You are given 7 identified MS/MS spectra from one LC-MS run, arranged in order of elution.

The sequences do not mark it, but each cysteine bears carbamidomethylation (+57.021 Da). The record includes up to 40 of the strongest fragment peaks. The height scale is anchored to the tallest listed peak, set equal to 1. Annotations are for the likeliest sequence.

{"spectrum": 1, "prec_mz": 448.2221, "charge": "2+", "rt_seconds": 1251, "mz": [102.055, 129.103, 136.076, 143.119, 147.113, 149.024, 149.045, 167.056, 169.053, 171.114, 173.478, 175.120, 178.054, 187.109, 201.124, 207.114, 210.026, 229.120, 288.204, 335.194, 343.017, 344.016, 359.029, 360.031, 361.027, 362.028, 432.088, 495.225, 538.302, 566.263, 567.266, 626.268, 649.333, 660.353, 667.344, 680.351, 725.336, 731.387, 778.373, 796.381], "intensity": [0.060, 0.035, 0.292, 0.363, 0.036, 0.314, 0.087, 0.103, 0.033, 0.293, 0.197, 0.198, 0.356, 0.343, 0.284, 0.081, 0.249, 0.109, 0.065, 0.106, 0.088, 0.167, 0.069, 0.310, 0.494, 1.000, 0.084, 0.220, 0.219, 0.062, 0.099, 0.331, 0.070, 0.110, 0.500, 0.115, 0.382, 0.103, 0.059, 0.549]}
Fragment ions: 147.113 y1+ | 335.194 y3+ | 495.225 y4+ | 626.268 y5+ | 725.336 y6+ | 171.114 b2+ | 129.103 y1-H2O+ | 143.119 a2+
Top candidate: VAVMCSTK
Estimated confidence: 0.99
Bond coverage: 5 of 7
Source protein: Ion-translocating oxidoreductase complex subunit B (rnfB, Q727Q8)

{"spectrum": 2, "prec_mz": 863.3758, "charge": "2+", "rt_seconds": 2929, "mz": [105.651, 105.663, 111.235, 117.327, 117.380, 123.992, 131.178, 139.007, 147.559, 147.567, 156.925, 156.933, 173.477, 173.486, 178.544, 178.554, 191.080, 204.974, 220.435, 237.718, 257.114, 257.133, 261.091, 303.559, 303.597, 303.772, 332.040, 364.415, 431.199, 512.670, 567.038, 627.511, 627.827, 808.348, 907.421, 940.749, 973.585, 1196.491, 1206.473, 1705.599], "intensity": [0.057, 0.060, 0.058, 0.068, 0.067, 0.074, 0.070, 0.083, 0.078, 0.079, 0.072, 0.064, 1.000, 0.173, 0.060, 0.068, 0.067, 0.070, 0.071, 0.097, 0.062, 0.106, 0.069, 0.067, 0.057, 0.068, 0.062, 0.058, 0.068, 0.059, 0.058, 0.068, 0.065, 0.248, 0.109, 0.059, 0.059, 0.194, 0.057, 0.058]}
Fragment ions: 808.348 y7+ | 907.421 y8+ | 1196.491 y10+ | 431.199 b4+
Top candidate: AVMEVCEVGCINCGK
Estimated confidence: 0.90
Bond coverage: 4 of 14
Source protein: Ion-translocating oxidoreductase complex subunit B (rnfB, Q727Q8)

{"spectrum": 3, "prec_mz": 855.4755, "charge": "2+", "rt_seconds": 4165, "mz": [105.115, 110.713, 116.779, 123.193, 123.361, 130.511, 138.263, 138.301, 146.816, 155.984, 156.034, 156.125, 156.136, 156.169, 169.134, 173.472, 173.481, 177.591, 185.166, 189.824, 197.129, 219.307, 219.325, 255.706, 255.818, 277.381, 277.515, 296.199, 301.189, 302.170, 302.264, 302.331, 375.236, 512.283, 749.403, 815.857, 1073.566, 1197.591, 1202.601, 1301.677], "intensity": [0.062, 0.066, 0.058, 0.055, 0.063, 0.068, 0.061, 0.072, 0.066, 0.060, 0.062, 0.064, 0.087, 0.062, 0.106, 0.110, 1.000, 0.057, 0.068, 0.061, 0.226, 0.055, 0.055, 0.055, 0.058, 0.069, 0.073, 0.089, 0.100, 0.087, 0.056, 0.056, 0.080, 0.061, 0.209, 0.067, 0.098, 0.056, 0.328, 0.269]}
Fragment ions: 375.236 y3+ | 1073.566 y10+ | 1202.601 y11+ | 1301.677 y12+ | 749.403 y14++ | 185.166 a2+ | 296.199 int(VPV)
Top candidate: LVPVVEDDNVVGVVTR
Estimated confidence: 0.90
Bond coverage: 5 of 15
Source protein: PolyA polymerase family protein (DVU_1653, Q72BI3)

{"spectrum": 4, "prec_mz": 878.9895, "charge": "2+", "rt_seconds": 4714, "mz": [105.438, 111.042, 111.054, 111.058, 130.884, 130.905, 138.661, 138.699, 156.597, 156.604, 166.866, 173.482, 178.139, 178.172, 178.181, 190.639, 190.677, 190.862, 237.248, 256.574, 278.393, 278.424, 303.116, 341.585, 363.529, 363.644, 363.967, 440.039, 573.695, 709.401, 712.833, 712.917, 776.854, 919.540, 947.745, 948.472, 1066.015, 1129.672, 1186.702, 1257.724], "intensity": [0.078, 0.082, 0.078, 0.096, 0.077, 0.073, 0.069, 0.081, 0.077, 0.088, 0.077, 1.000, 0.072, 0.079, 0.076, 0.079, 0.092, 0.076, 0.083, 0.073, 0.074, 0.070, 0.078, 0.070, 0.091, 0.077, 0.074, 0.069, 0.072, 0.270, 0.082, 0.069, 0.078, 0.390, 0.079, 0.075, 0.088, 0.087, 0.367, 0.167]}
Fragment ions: 709.401 y6+ | 919.540 y8+ | 1129.672 y10+ | 1186.702 y11+ | 1257.724 y12+
Top candidate: NTGAGVAGPIPLPTNIHK
Estimated confidence: 0.90
Bond coverage: 5 of 17
Source protein: Small ribosomal subunit protein uS10 (rpsJ, Q72CI1)

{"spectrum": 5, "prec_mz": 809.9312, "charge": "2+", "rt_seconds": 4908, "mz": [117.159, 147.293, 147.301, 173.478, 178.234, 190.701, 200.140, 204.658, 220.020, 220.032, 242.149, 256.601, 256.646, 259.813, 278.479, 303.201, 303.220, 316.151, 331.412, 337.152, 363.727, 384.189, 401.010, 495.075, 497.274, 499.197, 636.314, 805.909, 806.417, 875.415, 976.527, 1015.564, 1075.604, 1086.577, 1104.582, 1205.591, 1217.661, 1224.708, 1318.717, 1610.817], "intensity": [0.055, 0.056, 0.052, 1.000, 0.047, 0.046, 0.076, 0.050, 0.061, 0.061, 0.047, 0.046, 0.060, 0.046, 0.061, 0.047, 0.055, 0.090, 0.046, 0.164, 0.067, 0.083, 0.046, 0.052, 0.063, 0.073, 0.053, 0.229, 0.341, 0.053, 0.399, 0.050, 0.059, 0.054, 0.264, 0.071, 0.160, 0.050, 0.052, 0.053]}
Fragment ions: 636.314 y6+ | 806.417 y8+ | 976.527 y10+ | 1104.582 y11+ | 1217.661 y12+ | 1318.717 y13+ | 1086.577 y11-H2O+ | 384.189 b4-H2O+ | 497.274 b5-H2O+
Top candidate: ATQTLQGLGLEGFGAR
Estimated confidence: 0.90
Bond coverage: 6 of 15
Source protein: Putative ABC transporter ATP-binding protein DVU_1056 (DVU_1056, Q72D73)

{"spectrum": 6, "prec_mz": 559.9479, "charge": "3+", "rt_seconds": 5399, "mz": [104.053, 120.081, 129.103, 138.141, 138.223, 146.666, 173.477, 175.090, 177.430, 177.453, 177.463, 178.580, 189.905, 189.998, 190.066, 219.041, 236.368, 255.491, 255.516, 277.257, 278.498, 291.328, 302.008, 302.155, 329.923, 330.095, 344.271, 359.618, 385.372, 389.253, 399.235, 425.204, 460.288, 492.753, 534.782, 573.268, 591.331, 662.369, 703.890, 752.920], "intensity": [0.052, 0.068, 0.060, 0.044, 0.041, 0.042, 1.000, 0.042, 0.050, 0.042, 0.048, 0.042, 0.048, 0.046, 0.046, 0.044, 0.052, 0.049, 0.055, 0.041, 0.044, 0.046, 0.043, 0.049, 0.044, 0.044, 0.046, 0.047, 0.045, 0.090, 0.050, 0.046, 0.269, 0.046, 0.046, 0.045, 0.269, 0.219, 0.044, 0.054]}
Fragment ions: 389.253 y3+ | 460.288 y4+ | 591.331 y5+ | 662.369 y6+ | 573.268 b5+ | 425.204 b4-NH3+ | 104.053 Imm-M
Top candidate: QLAEMLDSGAAMATLR
Estimated confidence: 0.90
Bond coverage: 5 of 15
Source protein: DNA-directed RNA polymerase subunit beta (rpoB, Q727C7)

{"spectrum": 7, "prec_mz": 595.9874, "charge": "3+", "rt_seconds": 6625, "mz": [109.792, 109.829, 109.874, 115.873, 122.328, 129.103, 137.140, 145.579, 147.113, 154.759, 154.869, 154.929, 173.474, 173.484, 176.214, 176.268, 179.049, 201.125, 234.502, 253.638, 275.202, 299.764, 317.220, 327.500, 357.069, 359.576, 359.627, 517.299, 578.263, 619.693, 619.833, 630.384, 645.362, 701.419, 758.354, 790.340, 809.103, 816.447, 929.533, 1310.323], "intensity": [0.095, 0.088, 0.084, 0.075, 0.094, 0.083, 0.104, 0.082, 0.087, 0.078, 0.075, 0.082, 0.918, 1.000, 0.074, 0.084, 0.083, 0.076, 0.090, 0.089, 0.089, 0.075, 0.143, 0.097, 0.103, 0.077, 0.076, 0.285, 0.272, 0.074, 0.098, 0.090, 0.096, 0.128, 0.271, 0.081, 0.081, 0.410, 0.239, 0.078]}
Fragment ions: 147.113 y1+ | 317.220 y3+ | 517.299 y5+ | 630.384 y6+ | 701.419 y7+ | 816.447 y8+ | 929.533 y9+ | 758.354 b8+ | 129.103 y1-H2O+
Top candidate: LVCADAAGVIDALAEGLK
Estimated confidence: 0.90
Bond coverage: 8 of 17
Source protein: Amphi-Trp domain-containing protein (DVU_3217, Q726D6)

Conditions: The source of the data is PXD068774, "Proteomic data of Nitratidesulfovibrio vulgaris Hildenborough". The sample analysed here came from Nitratidesulfovibrio vulgaris str. Hildenborough. Cell pellets freeze-thaw lysed, deoxycholate, DTT/IAA, in-solution trypsin digestion, BSA spike, C18 ziptip desalting; nanoLC C18 120-min gradient, Orbitrap Fusion positive mode, CID MS2 in ion trap, label-free. Digestion enzyme: trypsin. Instrument = Orbitrap Fusion; fragmentation = HCD.